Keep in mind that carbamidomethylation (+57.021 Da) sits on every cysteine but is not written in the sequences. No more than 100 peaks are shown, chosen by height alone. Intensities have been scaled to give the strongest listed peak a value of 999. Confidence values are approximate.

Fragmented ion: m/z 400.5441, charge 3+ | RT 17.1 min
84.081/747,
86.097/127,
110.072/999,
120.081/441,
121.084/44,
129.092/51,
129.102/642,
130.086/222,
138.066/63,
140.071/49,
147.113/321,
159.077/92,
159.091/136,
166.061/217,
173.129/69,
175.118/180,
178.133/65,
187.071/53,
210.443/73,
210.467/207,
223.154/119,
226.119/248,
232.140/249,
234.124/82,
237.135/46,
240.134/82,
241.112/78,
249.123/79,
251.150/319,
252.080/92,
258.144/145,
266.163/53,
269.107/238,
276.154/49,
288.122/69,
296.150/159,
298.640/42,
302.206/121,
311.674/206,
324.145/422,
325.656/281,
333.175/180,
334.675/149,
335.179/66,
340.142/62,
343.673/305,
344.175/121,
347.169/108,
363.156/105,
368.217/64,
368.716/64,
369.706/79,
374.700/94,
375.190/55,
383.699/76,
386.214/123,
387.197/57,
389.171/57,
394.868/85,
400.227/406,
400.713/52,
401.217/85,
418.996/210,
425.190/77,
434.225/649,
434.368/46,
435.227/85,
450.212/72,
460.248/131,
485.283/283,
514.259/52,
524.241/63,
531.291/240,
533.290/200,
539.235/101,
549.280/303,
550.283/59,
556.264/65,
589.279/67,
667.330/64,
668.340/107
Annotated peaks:
| m/z | ion |
|---|---|
| 147.113 | y1 +K |
| 276.154 | y2 +E |
| 333.175 | y3 +G |
| 434.225 | y4 +T |
| 533.290 | y5 +V |
| 324.145 | b2 +HW |
| 425.190 | b3 +T |
| 539.235 | b4 +N |
| 667.330 | b5 +K |
| 383.699 | b6++ +V |
| 129.102 | y1-H2O |
| 130.086 | y1-NH3 |
| 258.144 | y2-H2O |
| 325.656 | b5-NH3++ |
| 374.700 | b6-H2O++ |
| 375.190 | b6-NH3++ |
| 296.150 | a2 |
| 394.868 | prec-NH3+++ |
| 84.081 | imm(K-NH3) |
| 110.072 | imm(H) |
| 159.091 | imm(W) |
| 435.227 | y4 M+1 |
ID: HWTNKVTGEK, confident
Elemental formula: C53H82N16O16
Precursor mass error: +0.8 ppm
Share of listed intensity explained: 44%
Bond coverage: 8 of 9
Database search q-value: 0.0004
Residues whose order the peaks leave open: H1-W2

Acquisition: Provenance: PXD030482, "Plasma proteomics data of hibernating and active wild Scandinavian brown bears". Source organism: Ursus arctos arctos. Proteolysis: trypsin. Instrument used: Q Exactive HF. Fragmentation used: HCD.